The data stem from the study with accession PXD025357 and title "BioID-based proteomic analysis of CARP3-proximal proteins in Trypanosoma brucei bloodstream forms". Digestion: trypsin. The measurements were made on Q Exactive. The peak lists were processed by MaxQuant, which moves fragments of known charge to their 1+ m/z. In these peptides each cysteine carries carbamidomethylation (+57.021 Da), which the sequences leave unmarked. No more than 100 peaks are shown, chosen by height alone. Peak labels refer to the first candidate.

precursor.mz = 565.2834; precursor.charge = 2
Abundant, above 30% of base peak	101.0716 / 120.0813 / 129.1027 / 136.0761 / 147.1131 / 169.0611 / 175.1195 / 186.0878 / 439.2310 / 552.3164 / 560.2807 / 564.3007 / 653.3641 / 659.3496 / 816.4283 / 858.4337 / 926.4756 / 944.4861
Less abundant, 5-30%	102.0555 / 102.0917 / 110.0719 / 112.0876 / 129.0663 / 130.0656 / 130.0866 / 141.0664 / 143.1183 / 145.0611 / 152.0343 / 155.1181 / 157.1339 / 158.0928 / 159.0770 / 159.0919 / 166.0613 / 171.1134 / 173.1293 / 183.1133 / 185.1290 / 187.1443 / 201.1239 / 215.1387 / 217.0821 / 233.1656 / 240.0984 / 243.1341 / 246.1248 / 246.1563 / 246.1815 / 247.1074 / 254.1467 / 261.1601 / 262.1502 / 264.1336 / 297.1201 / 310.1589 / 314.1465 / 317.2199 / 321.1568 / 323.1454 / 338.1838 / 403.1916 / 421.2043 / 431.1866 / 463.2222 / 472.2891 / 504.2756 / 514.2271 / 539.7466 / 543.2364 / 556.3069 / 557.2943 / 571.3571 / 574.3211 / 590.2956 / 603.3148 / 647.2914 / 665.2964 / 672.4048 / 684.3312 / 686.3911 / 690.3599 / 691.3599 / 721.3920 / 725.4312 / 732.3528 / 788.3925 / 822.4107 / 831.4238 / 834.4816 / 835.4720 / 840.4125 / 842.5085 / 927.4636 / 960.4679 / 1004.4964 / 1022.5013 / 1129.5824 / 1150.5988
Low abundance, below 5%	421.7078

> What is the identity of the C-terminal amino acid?
Arginine, R.

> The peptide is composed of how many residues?
9 residues.

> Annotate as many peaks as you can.
y1 +R 175.1195
y2 +Y 338.1838
y3 +T 439.2310
y4 +I 552.3164
y5 +T 653.3641
y6 +Y 816.4283
y7 +Q 944.4861
b2 +GQ 186.0878
b3 +Q 314.1465
y2-17 321.1568
y7-18 926.4756
y7-17 927.4636
b2-17 169.0611
b3-17 297.1201
a2 158.0928
Q immonium 101.0716
R-17 immonium 112.0876
Y immonium 136.0761

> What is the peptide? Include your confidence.
* GQQYTITYR (0.99)

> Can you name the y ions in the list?
y1, y2, y3, y4, y5, y6 and y7.